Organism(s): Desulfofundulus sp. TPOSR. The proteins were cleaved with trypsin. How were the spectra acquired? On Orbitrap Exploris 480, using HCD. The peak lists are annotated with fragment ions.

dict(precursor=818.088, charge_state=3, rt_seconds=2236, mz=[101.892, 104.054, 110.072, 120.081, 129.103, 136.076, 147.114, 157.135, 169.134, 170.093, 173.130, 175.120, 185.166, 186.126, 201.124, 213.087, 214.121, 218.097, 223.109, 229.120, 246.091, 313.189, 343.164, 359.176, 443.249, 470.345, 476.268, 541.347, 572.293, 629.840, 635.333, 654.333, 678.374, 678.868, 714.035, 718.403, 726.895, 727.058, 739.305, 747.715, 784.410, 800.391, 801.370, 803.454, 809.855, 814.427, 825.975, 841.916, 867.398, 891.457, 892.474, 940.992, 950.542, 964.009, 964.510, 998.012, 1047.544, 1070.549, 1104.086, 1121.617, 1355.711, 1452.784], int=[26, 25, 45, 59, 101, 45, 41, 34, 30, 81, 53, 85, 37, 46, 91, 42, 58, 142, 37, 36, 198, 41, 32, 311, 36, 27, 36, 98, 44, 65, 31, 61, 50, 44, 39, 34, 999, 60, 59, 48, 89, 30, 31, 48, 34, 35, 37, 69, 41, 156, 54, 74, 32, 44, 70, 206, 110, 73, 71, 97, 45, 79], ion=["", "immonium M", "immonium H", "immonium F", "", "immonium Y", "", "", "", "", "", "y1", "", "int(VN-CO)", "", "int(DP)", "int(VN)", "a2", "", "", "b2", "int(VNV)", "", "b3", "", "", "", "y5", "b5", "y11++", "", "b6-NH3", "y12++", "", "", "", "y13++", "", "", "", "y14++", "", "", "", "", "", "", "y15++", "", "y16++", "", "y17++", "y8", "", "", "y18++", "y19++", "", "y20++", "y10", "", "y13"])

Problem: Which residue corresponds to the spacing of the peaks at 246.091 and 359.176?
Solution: Measured gap 113.085 versus residue mass 113.084: a match to leucine or isoleucine (L/I).

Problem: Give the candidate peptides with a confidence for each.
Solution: NMLVNVVDDPPHGNFYVPAVVR (secure, 99%)

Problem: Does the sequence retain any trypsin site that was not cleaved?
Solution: None present.

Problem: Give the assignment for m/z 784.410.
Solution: m/z 784.410: y14++, the last 14 residues (DPPHGNFYVPAVVR), charge 2+.

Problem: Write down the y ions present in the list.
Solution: y1, y5, y8, y10, y11, y12, y13, y14, y15, y16, y17, y18, y19 and y20.

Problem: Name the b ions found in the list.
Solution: b2, b3 and b5.